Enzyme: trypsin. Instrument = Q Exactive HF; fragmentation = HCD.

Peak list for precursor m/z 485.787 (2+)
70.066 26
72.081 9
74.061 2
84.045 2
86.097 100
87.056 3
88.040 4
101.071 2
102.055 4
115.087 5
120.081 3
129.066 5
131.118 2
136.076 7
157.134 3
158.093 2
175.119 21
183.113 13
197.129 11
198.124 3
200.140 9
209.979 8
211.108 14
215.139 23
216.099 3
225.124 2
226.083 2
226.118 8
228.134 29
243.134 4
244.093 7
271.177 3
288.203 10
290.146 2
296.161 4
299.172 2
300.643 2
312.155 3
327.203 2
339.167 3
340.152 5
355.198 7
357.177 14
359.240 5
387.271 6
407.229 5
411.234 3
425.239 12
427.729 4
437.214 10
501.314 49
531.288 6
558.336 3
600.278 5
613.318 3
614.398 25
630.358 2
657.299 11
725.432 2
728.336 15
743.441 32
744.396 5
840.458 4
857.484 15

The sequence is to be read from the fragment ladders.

The 2+ precursor ion, m/z 485.787, has neutral mass 969.559 Da.

y ladder, starting at 19.018 for water plus a proton, read from the C-terminus:
y1 175.119: +156.101 = R
y2 288.203: +113.084 = L/I
y3 387.271: +99.068 = V
y4 501.314: +114.043 = N
y5 614.398: +113.084 = L/I
y6 743.441: +129.043 = E
y7 857.484: +114.043 = N
Remaining mass between the last y ion and MH+: 113.08 = L/I

Here is the b series, read from the N-terminus and starting from a proton (1.007):
b2 228.134: +227.127 = maybe A + R, or L/I + N, or Q + V; order not shown
b3 357.177: +129.043 = E

With a calculated mass of 969.561 Da, LNEINVLR is the matched peptide. Caveat: nothing in these steps tells L from I.

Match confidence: 0.99
Fragment annotation:
86.097 → immonium L/I
501.314 → y4
743.441 → y6
228.134 → b2
614.398 → y5
215.139 → internal-EI-CO
175.119 → y1
857.484 → y7
357.177 → b3
211.108 → b2-NH3
288.203 → y2
200.140 → a2
72.081 → immonium V
244.093 → internal-NE
387.271 → y3
340.152 → b3-NH3
243.134 → internal-EI
840.458 → y7-NH3
102.055 → immonium E
216.099 → internal-NE-CO
87.056 → immonium N
271.177 → y2-NH3
339.167 → b3-H2O
158.093 → y1-NH3
725.432 → y6-H2O
226.083 → internal-NE-H2O
225.124 → internal-EI-H2O
84.045 → immonium E-H2O
327.203 → internal-INV